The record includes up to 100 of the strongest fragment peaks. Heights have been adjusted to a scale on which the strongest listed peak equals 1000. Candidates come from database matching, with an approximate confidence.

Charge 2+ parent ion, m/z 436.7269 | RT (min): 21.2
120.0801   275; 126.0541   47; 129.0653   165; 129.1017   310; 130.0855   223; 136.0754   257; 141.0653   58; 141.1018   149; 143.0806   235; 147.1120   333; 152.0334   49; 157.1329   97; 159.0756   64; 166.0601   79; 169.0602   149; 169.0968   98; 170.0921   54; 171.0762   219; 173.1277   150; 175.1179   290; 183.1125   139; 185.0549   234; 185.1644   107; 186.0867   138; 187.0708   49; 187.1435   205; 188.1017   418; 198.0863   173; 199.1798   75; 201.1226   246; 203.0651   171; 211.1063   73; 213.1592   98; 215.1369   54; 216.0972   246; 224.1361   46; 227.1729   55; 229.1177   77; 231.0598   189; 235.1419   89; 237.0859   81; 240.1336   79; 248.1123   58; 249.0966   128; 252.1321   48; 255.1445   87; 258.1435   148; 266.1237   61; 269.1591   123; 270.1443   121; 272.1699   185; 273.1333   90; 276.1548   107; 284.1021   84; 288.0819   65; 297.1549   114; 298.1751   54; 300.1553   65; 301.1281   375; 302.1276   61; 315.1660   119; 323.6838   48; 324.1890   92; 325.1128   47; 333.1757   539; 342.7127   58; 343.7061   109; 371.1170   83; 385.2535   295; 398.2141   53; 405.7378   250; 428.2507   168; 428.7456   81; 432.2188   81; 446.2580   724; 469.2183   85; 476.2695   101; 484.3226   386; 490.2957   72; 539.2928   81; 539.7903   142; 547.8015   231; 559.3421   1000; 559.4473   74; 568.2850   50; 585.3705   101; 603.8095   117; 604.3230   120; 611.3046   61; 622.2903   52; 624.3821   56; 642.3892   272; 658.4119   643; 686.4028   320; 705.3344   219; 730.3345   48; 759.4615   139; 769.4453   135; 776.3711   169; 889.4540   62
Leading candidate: DDGTVLPR
Confidence: very likely
Intensity explained: 14%; Species: Caenorhabditis elegans; Observed mass: 871.439 Da; Order not shown by the fragments: none
Annotation: y1 = 175.1179, a2 = 203.0651, b2 = 231.0598, y2-NH3 = 255.1445, y2 = 272.1699, b3 = 288.0819, b4-H2O = 371.1170, y3 = 385.2535, y4 = 484.3226, y5 = 585.3705, y6-H2O = 624.3821, y6 = 642.3892

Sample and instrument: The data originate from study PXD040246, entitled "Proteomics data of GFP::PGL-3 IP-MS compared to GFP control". This one is from Caenorhabditis elegans. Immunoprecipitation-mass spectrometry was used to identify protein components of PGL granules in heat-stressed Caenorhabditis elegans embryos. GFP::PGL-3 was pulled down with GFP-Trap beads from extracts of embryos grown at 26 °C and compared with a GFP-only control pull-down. Conditions of this sample: material: embryos; treatment: heat stress (26 °C); extract: GFP-Trap immunoprecipitation. Protein digestion was performed with trypsin. Acquisition: HCD on Orbitrap Exploris 480.